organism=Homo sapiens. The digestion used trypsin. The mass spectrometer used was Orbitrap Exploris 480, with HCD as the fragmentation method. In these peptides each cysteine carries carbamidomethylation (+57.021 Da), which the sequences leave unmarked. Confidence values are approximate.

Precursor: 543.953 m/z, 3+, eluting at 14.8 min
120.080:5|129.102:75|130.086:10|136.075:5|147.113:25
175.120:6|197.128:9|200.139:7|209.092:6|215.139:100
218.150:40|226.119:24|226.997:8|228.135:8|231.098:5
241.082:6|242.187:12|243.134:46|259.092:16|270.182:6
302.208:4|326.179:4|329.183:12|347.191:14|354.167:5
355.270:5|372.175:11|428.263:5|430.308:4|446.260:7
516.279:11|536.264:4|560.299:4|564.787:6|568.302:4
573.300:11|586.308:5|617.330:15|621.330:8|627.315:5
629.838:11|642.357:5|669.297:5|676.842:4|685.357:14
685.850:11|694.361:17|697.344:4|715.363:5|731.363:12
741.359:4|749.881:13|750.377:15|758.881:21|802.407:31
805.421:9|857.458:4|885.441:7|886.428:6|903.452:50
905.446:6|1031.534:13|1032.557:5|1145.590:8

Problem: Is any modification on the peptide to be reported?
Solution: No, none to report.

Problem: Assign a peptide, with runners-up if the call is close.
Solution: IEELNKTANGNVEAK
Match probability: 0.99
Alternative assignments: none close

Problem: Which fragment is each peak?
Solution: y1 +K at 147.113, y2 +A at 218.150, y3 +E at 347.191, y4 +V at 446.260, y5 +N at 560.299, y6 +G at 617.330, y7 +N at 731.363, y8 +A at 802.407, y9 +T at 903.452, y10 +K at 1031.534, y10(2+) at 516.279, y11 +N at 1145.590, y11(2+) at 573.300, y12(2+) +L at 629.838, y13(2+) +E at 694.361, y14(2+) +E at 758.881, b2 +IE at 243.134, b3 +E at 372.175, y1-H2O at 129.102, y1-NH3 at 130.086, y2-H2O at 200.139, y3-H2O at 329.183, y9-H2O at 885.441, y9-NH3 at 886.428, y11-NH3(2+) at 564.787, y12-NH3(2+) at 621.330, y13-H2O(2+) at 685.357, y13-NH3(2+) at 685.850, y14-H2O(2+) at 749.881, y14-NH3(2+) at 750.377, b3-H2O at 354.167, a2 at 215.139, int(LN) at 228.135, int(EE-CO) at 231.098, int(EE-H2O) at 241.082, int(EE) at 259.092

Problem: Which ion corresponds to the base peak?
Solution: The peak at m/z 215.139 is the ion a2, which here means the first 2 residues (IE), charge 1+, minus CO.